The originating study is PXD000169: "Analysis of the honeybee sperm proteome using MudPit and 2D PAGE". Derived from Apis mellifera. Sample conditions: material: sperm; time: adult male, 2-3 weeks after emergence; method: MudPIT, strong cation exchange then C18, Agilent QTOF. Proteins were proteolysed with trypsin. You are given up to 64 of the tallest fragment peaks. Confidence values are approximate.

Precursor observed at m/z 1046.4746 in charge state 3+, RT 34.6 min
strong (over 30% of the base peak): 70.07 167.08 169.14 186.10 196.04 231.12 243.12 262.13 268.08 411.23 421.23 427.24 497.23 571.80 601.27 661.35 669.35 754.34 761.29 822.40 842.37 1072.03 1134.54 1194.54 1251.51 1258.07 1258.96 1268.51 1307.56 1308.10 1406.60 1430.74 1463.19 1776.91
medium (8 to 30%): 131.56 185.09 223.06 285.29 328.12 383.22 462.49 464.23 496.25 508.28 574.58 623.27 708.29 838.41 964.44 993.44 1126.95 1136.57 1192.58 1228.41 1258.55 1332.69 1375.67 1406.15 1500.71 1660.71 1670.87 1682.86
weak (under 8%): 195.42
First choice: DPDPVVMLESEMIYHIQFPTSDEAMDK - fairly confident, 90%
Modified residues: none; Precursor error: -1.9 ppm; Intensity explained: 26%; Protein: Pyruvate dehydrogenase E1 component subunit beta (LOC412522, A0A7M7RBA3); Position in protein: 190-216; Organism: Apis mellifera
Peak identities: 70.07: immonium P; 185.09: a(2); 262.13: y(2); 328.12: b(3); 427.24: internal PVVM; 464.23: y(4); 508.28: internal PDPVV; 708.29: y(6); 754.34: b(7); 993.44: y(9); 1126.95: y(19)-H2O++; 1192.58: y(20)++; 1194.54: b(11)-H2O; 1251.51: y(11)-NH3; 1258.07: y(21)++; 1258.55: y(21)++ M+1; 1268.51: y(11); 1307.56: y(22)++; 1463.19: y(25)++; 1500.71: y(13)-H2O